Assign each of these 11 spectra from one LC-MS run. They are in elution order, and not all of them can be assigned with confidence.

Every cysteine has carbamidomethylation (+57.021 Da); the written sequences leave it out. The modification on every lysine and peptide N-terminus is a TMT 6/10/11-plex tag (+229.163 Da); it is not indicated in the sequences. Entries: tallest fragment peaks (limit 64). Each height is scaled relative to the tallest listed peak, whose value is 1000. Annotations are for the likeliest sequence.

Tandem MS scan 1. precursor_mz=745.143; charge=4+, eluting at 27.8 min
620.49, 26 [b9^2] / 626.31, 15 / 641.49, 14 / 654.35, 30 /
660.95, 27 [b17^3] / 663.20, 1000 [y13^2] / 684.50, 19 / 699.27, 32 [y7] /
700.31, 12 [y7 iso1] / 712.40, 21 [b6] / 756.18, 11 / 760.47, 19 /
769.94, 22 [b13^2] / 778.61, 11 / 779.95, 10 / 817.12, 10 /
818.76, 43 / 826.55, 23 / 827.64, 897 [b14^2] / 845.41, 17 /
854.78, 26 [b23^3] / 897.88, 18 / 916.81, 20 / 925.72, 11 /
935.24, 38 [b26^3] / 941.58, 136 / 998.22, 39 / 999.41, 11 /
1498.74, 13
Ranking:
1) GPSGLAGP[Oxidation]KGANGDP[Oxidation]GRP[Oxidation]GEP[Oxidation]GLP[Oxidation]GAR (35%)
2) another sequence or form (65%)
Measured neutral mass: 2976.543 Da

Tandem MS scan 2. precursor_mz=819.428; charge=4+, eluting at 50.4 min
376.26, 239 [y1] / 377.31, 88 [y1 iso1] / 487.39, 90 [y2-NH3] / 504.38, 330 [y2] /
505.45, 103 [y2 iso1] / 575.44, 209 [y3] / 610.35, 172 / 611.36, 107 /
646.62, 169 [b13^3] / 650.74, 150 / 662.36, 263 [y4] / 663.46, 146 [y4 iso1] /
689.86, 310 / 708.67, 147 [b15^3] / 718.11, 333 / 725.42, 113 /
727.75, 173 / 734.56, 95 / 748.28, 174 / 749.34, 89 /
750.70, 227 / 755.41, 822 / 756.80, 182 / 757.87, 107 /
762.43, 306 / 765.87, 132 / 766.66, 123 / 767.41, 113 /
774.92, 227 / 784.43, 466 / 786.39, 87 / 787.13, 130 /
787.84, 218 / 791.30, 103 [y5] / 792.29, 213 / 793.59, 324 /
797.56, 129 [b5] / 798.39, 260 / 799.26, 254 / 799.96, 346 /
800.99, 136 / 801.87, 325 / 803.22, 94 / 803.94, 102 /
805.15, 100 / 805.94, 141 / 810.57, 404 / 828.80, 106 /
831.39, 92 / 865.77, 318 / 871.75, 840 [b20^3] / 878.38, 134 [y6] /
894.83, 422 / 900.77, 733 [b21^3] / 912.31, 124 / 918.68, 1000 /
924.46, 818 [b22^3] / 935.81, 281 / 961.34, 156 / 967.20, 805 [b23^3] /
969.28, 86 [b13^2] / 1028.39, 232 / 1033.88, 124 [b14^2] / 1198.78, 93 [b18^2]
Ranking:
1) GMLHEEKP[Oxidation]GEQILEGGSESESAQK at M+1 (75%)
2) GM[Oxidation]LHEEKPGEQILEGGSESESAQK at M+1 (25%)
Same sequence; the site is what is uncertain.
Source protein: Transport and Golgi organization protein 1 homolog (MIA3, Q5JRA6); Location: 538-561; Measured neutral mass: 3273.683 Da (M+1 peak)

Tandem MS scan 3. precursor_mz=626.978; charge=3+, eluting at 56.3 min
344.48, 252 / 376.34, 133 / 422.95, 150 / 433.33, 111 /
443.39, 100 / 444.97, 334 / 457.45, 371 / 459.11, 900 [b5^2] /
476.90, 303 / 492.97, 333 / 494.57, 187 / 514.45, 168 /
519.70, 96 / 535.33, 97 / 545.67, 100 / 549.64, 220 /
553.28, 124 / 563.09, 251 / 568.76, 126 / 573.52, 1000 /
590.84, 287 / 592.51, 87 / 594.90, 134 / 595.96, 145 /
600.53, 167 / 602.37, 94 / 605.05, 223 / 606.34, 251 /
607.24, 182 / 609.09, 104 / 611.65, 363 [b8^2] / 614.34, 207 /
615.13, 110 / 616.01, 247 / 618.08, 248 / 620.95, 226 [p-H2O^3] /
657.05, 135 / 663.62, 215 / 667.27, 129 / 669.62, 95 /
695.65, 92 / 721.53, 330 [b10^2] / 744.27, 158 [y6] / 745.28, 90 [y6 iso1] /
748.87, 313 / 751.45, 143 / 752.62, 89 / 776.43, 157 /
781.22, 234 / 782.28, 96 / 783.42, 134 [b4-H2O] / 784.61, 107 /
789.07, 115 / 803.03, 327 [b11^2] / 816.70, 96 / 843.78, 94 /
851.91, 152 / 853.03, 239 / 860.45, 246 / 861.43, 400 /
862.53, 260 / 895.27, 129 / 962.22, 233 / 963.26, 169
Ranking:
1) WRDNDAFSYGYVR at M+1 (95%)
Source protein: Zinc transporter 7 (SLC30A7, Q8NEW0); Location: 90-102; Measured neutral mass: 1877.912 Da (M+1 peak); Order not fixed by the main ion series: W1-D5, A6-F7, Y9-G10, V12-R13

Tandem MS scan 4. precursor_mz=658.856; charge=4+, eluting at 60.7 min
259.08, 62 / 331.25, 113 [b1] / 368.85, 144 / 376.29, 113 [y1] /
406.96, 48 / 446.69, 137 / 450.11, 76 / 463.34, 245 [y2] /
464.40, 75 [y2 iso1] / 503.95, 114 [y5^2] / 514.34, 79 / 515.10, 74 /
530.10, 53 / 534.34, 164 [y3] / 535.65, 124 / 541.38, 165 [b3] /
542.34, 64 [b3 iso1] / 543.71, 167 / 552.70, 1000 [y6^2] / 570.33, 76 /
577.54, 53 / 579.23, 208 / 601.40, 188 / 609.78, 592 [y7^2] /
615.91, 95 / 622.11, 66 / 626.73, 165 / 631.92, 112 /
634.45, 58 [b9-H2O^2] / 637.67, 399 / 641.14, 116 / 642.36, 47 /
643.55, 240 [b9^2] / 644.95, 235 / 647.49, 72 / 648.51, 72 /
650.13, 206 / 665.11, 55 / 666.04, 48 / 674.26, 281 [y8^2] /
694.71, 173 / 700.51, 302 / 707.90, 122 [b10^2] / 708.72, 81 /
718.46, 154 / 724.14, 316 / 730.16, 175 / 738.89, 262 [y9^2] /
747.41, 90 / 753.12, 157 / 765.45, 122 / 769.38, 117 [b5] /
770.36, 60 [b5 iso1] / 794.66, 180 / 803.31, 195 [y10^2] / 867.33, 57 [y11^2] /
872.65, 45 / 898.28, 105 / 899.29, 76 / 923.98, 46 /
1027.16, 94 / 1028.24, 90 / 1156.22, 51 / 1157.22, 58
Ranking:
1) TPLLDEEEEENPDKASK at M+1 (55%)
2) TPLLDEEEEEN[Deamidated]PDKASK (40%)
The 1 Da shift has two readings: isotope or deamidation.
Source protein: Plasma membrane calcium-transporting ATPase 4 (ATP2B4, P23634); Location: 1181-1197; Measured neutral mass: 2631.395 Da (M+1 peak)

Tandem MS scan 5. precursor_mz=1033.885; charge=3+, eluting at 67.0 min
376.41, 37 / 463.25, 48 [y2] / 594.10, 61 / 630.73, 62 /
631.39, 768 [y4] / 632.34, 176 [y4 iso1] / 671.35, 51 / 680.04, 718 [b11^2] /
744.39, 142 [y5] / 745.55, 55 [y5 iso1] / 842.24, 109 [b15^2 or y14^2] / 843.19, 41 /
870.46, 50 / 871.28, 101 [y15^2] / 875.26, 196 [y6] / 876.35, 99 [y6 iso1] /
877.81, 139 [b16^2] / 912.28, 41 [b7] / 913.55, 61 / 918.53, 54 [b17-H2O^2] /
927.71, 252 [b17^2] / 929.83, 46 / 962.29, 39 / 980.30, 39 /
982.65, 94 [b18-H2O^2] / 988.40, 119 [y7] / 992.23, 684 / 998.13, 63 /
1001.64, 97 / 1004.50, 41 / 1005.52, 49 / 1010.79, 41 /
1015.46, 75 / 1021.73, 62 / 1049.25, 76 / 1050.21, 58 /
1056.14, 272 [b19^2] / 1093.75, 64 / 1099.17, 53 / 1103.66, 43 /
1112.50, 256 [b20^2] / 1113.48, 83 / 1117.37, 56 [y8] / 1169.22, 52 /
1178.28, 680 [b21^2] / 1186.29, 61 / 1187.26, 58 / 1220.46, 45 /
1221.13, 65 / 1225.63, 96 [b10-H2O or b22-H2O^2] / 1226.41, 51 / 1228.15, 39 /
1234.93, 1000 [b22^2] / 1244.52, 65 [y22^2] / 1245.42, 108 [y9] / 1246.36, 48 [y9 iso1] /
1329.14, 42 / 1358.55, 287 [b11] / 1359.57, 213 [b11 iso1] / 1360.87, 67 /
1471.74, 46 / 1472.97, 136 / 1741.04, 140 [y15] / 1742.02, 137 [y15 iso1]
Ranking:
1) GRPAPGFHHGDGPGNAVQEIMIPASK at M+1 (98%)
Source protein: Far upstream element-binding protein 1 (FUBP1, Q96AE4); Location: 171-196; Measured neutral mass: 3098.633 Da (M+1 peak); Order not fixed by the main ion series: G1-A4, P5-F7, H8-D11, G12-A16, P23-A24, S25-K26

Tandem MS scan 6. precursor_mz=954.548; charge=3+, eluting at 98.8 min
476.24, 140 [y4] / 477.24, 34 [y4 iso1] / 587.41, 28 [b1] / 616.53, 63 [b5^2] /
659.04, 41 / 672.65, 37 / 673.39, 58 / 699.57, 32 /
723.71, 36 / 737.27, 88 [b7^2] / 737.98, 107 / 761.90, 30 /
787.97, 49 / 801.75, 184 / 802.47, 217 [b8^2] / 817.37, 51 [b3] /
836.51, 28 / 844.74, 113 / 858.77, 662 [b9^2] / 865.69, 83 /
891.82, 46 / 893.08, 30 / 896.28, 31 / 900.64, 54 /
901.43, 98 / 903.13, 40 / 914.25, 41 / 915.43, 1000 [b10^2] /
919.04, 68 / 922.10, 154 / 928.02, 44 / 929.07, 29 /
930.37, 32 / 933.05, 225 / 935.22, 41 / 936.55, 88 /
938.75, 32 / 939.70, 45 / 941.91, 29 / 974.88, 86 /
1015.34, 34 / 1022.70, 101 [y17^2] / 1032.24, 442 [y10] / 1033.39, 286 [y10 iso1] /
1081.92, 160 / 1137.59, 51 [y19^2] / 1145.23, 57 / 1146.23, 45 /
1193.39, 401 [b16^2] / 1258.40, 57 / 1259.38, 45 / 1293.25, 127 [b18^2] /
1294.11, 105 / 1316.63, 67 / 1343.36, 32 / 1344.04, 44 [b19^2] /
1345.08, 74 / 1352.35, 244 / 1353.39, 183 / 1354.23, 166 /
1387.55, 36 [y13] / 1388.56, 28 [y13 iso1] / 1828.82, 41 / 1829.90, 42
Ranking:
1) KTEGKIEELLPGSSIDAETR at M+1 (99%)
Source protein: Serpin B9 (SERPINB9, P50453); Location: 139-158; Measured neutral mass: 2860.622 Da (M+1 peak); Order not fixed by the main ion series: T2-E3, G4-K5, I6-E7, P11-D16, A17-E18

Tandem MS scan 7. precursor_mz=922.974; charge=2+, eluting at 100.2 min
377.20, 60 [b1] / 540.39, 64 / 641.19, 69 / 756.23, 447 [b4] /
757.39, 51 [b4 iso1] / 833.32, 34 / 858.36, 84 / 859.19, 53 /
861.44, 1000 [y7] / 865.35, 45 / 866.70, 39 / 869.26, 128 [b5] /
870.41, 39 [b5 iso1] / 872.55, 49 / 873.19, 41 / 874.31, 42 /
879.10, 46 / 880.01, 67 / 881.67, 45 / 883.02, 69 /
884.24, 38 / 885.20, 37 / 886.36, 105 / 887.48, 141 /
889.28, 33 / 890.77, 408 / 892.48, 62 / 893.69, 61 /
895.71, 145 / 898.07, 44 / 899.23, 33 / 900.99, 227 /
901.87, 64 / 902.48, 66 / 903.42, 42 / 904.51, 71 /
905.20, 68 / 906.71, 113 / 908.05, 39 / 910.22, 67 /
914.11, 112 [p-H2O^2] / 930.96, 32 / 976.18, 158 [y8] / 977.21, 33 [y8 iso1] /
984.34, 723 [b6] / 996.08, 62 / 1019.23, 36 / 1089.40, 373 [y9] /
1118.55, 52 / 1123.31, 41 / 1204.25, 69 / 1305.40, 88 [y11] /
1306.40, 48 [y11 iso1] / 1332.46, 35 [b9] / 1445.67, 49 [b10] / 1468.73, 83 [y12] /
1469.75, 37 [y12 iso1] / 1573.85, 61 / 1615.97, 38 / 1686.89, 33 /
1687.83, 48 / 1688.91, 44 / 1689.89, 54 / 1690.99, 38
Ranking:
1) FYTDLN[Deamidated]GYQIQPR (99%)
Source protein: Alpha-mannosidase 2 (MAN2A1, Q16706); Location: 892-904; Measured neutral mass: 1843.933 Da; Order not fixed by the main ion series: T3-D4, G7-Q9, Q11-R13

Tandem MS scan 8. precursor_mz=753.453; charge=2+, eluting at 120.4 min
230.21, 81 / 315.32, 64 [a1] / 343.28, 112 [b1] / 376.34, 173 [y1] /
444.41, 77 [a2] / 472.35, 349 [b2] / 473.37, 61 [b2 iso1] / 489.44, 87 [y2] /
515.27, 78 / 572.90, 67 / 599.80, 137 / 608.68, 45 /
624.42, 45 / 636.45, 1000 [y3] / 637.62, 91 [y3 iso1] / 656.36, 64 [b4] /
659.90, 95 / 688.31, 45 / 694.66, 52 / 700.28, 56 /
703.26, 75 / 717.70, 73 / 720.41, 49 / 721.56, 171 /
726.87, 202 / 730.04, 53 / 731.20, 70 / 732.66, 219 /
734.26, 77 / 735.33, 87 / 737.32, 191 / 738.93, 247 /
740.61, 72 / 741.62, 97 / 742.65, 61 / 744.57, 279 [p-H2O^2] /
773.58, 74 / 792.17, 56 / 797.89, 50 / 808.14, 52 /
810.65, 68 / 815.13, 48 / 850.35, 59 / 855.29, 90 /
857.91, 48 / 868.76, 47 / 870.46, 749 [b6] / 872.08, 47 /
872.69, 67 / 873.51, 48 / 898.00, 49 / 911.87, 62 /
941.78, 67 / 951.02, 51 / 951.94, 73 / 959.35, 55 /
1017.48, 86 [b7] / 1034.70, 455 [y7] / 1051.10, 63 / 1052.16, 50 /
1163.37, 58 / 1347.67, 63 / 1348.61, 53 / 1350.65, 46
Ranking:
1) IEPSVN[Deamidated]FLK (99%)
Source protein: Vesicular integral-membrane protein VIP36 (LMAN2, Q12907); Location: 292-300; Measured neutral mass: 1504.891 Da; Order not fixed by the main ion series: P3-S4, V5-N6

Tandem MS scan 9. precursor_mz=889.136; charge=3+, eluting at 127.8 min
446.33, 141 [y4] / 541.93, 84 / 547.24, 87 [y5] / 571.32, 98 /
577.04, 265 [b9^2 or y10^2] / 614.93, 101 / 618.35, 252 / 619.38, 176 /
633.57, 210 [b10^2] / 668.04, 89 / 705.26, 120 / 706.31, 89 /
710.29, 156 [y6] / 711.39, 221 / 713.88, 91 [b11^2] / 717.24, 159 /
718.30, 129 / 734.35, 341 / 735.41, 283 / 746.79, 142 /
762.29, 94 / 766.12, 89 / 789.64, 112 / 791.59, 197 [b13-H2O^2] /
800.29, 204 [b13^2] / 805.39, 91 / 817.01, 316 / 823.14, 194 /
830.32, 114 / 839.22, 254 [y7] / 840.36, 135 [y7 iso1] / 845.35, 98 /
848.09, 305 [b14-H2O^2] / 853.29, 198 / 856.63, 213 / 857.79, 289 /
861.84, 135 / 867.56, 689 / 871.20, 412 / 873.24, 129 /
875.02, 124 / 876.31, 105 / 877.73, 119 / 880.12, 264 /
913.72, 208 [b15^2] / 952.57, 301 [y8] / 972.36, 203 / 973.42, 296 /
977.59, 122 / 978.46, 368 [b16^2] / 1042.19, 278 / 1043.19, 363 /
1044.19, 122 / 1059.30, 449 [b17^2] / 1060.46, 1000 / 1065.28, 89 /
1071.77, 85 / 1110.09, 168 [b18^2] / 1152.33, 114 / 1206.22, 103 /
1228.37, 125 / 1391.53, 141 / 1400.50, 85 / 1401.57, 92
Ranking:
1) SRTPPEAIALCSSLLEYTPSSR at M+1 (90%)
Source protein: Glycogen synthase kinase-3 alpha (GSK3A, P49840); Location: 370-391; Measured neutral mass: 2664.386 Da (M+1 peak); Order not fixed by the main ion series: S1-L10, P19-R22

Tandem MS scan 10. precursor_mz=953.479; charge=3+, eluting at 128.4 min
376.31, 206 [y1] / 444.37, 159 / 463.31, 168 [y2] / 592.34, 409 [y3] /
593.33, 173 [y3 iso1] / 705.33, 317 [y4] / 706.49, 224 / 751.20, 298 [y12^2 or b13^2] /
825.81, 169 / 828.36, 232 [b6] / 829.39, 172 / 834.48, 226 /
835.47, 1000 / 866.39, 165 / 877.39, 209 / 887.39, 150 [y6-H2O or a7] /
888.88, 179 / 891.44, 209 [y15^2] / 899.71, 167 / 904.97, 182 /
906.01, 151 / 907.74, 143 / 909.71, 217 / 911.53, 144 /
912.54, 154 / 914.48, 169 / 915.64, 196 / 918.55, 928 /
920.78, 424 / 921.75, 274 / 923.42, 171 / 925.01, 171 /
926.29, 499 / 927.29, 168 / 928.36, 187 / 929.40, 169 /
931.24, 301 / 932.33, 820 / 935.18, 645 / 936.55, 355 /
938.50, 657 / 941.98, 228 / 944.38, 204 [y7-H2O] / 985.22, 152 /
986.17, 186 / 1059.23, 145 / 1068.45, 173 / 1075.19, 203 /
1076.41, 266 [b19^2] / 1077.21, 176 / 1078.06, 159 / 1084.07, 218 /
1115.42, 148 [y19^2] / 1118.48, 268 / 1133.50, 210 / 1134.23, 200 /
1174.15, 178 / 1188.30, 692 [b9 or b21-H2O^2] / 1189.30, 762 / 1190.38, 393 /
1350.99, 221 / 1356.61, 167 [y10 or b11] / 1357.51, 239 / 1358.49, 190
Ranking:
1) DVPSSLSCLPASGSM[Oxidation]CGSLIESK at M+2 (90%)
2) DVPSSLSCLP[Oxidation]ASGSMCGSLIESK at M+2 (10%)
Same sequence; the site is what is uncertain.
Source protein: Zinc finger FYVE domain-containing protein 16 (ZFYVE16, Q7Z3T8); Location: 370-392; Measured neutral mass: 2857.415 Da (M+2 peak); Order not fixed by the main ion series: D1-S4, S5-L6, S7-C8, L9-L19

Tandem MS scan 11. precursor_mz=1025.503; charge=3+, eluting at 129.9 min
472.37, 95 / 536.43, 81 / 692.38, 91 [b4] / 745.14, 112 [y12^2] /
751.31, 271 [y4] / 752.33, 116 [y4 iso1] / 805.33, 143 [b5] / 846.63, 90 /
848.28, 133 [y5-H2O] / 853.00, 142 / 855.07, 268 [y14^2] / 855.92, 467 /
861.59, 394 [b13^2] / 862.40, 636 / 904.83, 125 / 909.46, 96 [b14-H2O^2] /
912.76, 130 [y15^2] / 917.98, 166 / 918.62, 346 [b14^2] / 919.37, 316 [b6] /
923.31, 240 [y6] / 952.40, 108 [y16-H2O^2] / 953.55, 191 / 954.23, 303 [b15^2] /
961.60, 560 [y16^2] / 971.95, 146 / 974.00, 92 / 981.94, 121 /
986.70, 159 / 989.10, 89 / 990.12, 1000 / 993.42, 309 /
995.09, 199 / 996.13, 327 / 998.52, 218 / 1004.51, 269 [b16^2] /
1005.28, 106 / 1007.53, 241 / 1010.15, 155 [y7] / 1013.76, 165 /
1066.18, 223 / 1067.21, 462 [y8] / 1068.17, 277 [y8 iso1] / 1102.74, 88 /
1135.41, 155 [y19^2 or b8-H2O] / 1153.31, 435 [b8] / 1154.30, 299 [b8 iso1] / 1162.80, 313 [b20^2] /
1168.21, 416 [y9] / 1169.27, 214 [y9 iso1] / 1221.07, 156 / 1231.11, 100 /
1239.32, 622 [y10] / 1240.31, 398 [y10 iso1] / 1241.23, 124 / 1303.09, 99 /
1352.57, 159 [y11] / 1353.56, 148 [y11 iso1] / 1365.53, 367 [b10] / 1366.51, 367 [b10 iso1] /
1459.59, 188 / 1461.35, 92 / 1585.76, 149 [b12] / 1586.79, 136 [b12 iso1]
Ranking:
1) EIYGINFSPN[Deamidated]GYHIATGSGDNTCK (85%)
2) another sequence or form (15%)
Source protein: U4/U6 small nuclear ribonucleoprotein Prp4 (PRPF4, O43172); Location: 409-432; Measured neutral mass: 3073.487 Da; Order not fixed by the main ion series: E1-G4, F7-S8, G11-Y12, G19-D20, N21-K24

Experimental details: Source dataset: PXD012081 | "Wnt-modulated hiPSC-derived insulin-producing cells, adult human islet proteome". The sample derives from Homo sapiens. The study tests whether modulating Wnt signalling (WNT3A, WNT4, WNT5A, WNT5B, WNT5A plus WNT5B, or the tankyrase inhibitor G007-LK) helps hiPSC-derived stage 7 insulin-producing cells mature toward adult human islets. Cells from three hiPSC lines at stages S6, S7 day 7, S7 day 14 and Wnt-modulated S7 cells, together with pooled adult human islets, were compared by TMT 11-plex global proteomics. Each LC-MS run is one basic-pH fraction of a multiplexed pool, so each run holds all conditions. Sample conditions: run type: fraction series; material: hiPSC-derived pancreatic endocrine cells and adult pancreatic islets (mixed in TMT pool); extract: basic pH reversed-phase peptide fraction. Digestion of the proteins employed trypsin. The spectra come from Orbitrap Fusion, and fragmentation was by CID. Fragment masses are of low resolution, good to about 0.5 m/z.